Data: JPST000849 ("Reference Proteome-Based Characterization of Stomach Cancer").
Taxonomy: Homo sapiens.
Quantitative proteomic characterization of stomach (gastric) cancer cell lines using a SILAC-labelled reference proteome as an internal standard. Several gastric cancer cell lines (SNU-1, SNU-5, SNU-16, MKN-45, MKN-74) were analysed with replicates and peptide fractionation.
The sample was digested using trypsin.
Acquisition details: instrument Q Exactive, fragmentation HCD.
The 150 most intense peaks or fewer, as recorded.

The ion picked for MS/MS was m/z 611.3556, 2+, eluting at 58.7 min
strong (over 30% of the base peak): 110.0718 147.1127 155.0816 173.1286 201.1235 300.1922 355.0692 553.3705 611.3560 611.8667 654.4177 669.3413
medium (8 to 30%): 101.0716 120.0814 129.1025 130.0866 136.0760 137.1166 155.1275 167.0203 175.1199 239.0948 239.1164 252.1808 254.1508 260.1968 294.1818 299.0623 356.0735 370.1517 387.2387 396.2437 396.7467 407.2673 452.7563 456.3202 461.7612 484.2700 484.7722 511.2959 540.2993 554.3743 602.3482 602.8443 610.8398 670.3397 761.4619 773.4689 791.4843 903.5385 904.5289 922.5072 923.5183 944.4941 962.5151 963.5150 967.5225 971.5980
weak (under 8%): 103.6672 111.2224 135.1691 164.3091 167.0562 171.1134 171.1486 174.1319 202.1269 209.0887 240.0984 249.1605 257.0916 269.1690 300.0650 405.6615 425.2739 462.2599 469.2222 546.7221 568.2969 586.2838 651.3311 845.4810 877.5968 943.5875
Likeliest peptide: SLVMHTPPVLK
Estimated probability: 99%
Could also be: none in contention
Calculated monoisotopic mass: 1220.6951 Da | Cleavages seen: 8 of 10 | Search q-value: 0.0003 | From protein: Proliferation marker protein Ki-67 (MKI67, P46013) | Species: Homo sapiens | Neutral mass: 1220.697 Da
Annotated peaks: 147.1127 [y1], 260.1968 [y2], 456.3202 [y4], 553.3705 [y5], 654.4177 [y6], 791.4843 [y7], 396.2437 [y7++], 922.5072 [y8], 461.7612 [y8++], 511.2959 [y9++], 201.1235 [b2], 300.1922 [b3], 568.2969 [b5], 669.3413 [b6], 962.5151 [b9], 129.1025 [y1-H2O], 130.0866 [y1-NH3], 773.4689 [y7-H2O], 387.2387 [y7-H2O++], 452.7563 [y8-H2O++], 651.3311 [b6-H2O], 944.4941 [b9-H2O], 173.1286 [a2], 540.2993 [a5], 602.3482 [prec-H2O++], 611.3560 [prec++], 239.1164 [int HT], 294.1818 [int PPV], 370.1517 [int MHT], 407.2673 [int PPVL], 469.2222 [int VMHT], 110.0718 [Imm-H], 174.1319 [a2 isotope], 202.1269 [b2 isotope], 396.7467 [y7++ isotope], 462.2599 [y8++ isotope], 554.3743 [y5 isotope], 602.8443 [prec-H2O++ isotope], 670.3397 [b6 isotope], 923.5183 [y8 isotope], 963.5150 [b9 isotope]